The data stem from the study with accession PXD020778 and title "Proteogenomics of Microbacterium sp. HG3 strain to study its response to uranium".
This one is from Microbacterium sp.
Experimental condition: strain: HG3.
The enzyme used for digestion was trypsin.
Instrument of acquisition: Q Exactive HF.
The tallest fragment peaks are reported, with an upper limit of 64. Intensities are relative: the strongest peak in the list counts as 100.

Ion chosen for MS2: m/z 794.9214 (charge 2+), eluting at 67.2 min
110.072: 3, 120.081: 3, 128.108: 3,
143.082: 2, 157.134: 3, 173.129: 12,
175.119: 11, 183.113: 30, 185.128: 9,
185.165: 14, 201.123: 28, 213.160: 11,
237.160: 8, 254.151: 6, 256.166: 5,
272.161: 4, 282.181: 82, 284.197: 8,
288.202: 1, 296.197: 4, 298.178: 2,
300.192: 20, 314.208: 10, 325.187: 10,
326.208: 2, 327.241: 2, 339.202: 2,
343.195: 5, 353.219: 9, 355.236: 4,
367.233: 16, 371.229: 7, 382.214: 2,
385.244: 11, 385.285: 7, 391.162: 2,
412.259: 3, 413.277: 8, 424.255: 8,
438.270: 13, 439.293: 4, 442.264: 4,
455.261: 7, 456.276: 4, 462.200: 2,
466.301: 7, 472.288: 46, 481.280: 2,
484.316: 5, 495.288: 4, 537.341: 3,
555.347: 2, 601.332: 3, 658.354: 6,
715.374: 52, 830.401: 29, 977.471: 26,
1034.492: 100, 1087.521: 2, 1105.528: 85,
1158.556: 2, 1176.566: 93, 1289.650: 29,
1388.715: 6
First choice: VTVIAAGFDGGEPSLR
Est. probability: 0.99
Close rivals: none in contention
Elemental formula: C70H113N19O23
Calculated monoisotopic mass: 1587.8257 Da
Precursor error: +1.6 ppm
Share of listed intensity explained: 86%
Observed mass: 1587.828 Da
Order taken from the database: V1-T2, P13-S14
Matched peaks: y10 1034.49; y12 1176.57; y11 1105.53; b3-H2O 282.18; y7 715.37; y4 472.29; b2-H2O 183.11; y13 1289.65; y8 830.40; b2 201.12; y9 977.47; b3 300.19; VI-CO internal 185.17; a2 173.13; y1 175.12; VI internal 213.16; TVIA internal 385.24; TVI internal 314.21; IA internal 185.13; b4 413.28; VIA internal 284.20; y4-NH3 455.26; b5-H2O 466.30; y14 1388.72; y6 658.35; IAA internal 256.17; b5 484.32; TVI-H2O internal 296.20; VIAA internal 355.24; immonium F 120.08; b6-H2O 537.34; IA-CO internal 157.13; y5 601.33; y11-H2O 1087.52; AA internal 143.08; y12-H2O 1158.56; PSL internal 298.18; AGFD internal 391.16; b6 555.35; y2 288.20